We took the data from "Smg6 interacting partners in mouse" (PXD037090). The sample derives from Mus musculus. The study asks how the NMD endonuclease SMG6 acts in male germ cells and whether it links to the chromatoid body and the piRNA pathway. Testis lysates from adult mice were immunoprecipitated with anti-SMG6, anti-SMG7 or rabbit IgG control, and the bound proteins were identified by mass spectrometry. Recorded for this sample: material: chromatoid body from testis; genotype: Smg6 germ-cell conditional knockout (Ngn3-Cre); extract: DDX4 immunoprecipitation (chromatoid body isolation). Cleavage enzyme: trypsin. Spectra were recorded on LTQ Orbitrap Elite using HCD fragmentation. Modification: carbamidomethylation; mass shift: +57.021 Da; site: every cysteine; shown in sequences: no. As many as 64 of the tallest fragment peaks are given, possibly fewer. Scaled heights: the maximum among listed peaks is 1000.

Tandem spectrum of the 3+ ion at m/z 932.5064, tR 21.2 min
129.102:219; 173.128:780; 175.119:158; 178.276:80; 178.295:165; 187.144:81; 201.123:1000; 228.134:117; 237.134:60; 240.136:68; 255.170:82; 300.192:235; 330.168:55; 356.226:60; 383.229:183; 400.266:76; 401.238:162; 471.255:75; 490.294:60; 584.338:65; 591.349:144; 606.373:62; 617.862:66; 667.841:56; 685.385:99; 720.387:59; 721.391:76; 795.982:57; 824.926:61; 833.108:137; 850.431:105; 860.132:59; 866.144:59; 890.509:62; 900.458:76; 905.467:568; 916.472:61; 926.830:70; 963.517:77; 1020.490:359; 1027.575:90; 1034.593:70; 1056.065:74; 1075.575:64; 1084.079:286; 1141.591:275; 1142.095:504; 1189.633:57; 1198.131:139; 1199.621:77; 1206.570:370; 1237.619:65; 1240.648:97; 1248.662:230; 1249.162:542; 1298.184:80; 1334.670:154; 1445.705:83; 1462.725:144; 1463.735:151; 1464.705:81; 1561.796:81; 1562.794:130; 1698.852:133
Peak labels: {"175.119": "y1", "490.294": "y4", "591.349": "y5", "720.387": "y6", "905.467": "y8", "1020.490": "y9", "1206.570": "y10", "1334.670": "y11", "667.841": "y11^2", "1462.725": "y12", "1561.796": "y13", "1698.852": "y14", "1084.079": "y19^2", "1141.591": "y20^2", "1198.131": "y21^2", "1248.662": "y22^2", "1298.184": "y23^2", "201.123": "b2", "300.192": "b3", "401.238": "b4", "617.862": "b12^2", "1445.705": "y12-NH3", "1075.575": "y19-NH3^2", "1189.633": "y21-NH3^2", "383.229": "b4-H2O", "173.128": "a2", "926.830": "precursor-NH3^3", "228.134": "VQ internal", "237.134": "HV internal", "330.168": "TLD internal", "356.226": "VQK internal", "1142.095": "y20^2 M+1", "1249.162": "y22^2 M+1", "1463.735": "y12 M+1", "1562.794": "y13 M+1"}
Call: SLVTLDGGKLIHVQKWN[+0.9840]GQETTLTR
P(correct): 99%
Share of listed intensity explained: 76% | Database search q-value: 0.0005 | Source protein: Fatty acid-binding protein, heart (Fabp3, P11404) | Protein positions: 83-107 | Measured neutral mass: 2794.497 Da